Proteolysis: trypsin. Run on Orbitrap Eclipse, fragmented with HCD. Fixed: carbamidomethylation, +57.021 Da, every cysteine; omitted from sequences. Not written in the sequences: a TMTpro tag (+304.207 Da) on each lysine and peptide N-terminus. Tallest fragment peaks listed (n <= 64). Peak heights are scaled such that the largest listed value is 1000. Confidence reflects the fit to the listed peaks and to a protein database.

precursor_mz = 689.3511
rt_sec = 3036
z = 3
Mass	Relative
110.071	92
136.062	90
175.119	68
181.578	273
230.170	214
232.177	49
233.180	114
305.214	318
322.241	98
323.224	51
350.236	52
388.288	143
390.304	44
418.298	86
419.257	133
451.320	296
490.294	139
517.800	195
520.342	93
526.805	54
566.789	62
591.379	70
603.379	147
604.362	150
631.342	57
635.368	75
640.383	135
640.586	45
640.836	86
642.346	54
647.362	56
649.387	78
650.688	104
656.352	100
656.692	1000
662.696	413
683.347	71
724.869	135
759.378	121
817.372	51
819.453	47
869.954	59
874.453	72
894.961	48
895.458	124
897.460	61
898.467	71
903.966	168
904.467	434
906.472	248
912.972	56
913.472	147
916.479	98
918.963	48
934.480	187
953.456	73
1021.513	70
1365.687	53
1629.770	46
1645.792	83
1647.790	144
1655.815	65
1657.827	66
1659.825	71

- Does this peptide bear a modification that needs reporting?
  Yes. To be listed: phosphorylation on S12.

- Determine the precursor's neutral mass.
  Neutral mass = 3 × (m/z − 1.00728) = 2065.031 Da.

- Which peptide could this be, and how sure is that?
  1. NALSEDSVGRDS[Phospho]K, almost certain, 99%

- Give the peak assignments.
  305.214,cleaved tag
419.257,b1
451.320,y1
490.294,b2
517.800,y7-H3PO4++
520.342,y2-H3PO4
566.789,y7++
603.379,b3
635.368,y3-H3PO4
656.692,prec-H3PO4+++
683.347,prec-H2O+++
724.869,b11++
759.378,b12-H3PO4++
819.453,b5
934.480,b6
1021.513,b7
1365.687,y10-H3PO4
1629.770,y12-H2O
1647.790,y12

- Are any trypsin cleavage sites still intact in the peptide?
  1, namely after R10.

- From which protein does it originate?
  C5a anaphylatoxin chemotactic receptor 1 (C5ar1, P30993), residues 322 to 334.

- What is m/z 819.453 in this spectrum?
  You are looking at b5 at m/z 819.453, which corresponds to the first 5 residues (NALSE), charge 1+.

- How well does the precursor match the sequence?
  m/z calculated: 689.3519. Resulting error: -1.1 ppm.